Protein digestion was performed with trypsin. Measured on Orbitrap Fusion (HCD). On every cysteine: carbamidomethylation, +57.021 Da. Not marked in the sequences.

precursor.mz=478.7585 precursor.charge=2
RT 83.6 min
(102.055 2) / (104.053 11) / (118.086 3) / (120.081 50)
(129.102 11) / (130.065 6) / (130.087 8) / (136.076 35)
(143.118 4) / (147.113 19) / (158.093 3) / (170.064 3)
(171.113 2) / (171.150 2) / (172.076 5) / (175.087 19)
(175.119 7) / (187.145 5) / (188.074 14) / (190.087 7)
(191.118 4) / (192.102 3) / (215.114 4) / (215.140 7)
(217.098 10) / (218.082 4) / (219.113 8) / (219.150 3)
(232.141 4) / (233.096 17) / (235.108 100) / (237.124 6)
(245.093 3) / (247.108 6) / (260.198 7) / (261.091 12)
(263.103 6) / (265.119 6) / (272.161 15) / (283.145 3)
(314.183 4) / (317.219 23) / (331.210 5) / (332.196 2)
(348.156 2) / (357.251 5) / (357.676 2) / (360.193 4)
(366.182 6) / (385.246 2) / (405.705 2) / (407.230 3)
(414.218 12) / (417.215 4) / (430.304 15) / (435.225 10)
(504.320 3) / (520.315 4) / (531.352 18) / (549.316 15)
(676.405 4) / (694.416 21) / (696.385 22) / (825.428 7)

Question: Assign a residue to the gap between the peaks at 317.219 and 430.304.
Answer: They sit 113.085 apart, and that matches leucine or isoleucine (L/I) (residue mass 113.084).

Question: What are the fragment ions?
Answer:
147.113 y1
260.198 y2
317.219 y3
430.304 y4
531.352 y5
694.416 y6
263.103 b2
129.102 y1-H2O
130.087 y1-NH3
676.405 y6-H2O
245.093 b2-H2O
235.108 a2
143.118 LG-CO internal
171.113 LG internal
187.145 TL-CO internal
215.140 TL internal
237.124 YT-CO internal
247.108 YT-H2O internal
265.119 YT internal
272.161 TLG internal
385.246 TLGI internal
435.225 YTLG internal
120.081 F immonium
136.076 Y immonium

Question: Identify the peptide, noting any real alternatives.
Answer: DFYTLGIK, 0.99
Probable co-eluting peptide: MEFAFVGR (2+), giving y1 175.119, y2 232.141, b2 261.091, y3 331.210, y5 549.316, y6 696.385, y7 825.428